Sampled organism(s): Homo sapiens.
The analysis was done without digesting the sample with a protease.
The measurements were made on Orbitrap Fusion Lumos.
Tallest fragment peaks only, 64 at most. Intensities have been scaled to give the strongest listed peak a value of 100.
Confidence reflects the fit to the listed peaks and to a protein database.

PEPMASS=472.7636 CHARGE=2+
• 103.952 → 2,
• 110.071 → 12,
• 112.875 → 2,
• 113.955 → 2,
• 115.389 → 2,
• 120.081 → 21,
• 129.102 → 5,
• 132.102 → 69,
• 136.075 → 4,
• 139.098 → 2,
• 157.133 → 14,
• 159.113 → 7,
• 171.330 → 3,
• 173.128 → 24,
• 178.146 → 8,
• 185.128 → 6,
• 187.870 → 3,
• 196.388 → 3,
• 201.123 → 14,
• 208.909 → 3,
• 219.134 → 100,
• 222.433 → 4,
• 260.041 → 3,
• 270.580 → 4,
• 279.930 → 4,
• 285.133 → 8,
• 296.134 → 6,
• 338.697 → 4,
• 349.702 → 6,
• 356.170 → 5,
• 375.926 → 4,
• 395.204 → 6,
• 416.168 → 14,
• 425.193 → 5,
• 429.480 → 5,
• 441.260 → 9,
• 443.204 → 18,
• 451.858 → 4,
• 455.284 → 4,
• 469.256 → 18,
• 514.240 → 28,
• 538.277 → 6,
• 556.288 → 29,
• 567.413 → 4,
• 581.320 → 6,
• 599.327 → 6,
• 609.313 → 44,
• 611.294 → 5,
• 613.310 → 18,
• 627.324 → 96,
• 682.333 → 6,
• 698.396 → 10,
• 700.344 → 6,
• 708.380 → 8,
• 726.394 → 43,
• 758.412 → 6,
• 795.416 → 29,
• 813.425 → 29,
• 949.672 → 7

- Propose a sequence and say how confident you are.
  1) IAFHSAVSL (prob. 0.99)

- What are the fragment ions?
  132.102 [y1+], 219.134 [y2+], 185.128 [b2+], 469.256 [b4+], 556.288 [b5+], 627.324 [b6+], 726.394 [b7+], 813.425 [b8+], 201.123 [y2-H2O+], 538.277 [b5-H2O+], 609.313 [b6-H2O+], 708.380 [b7-H2O+], 795.416 [b8-H2O+], 157.133 [a2+], 441.260 [a4+], 599.327 [a6+], 698.396 [a7+], 285.133 [FH internal], 296.134 [HSA internal], 356.170 [AFH internal], 395.204 [HSAV internal], 443.204 [AFHS internal], 110.071 [immonium H], 120.081 [immonium F]

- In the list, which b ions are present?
  b2, b4, b5, b6, b7 and b8.

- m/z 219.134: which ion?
  Identity of m/z 219.134: y2+ - the last 2 residues (SL), charge 1+.

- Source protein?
  Serine-threonine kinase receptor-associated protein (STRAP, Q9Y3F4), residues 206 to 214.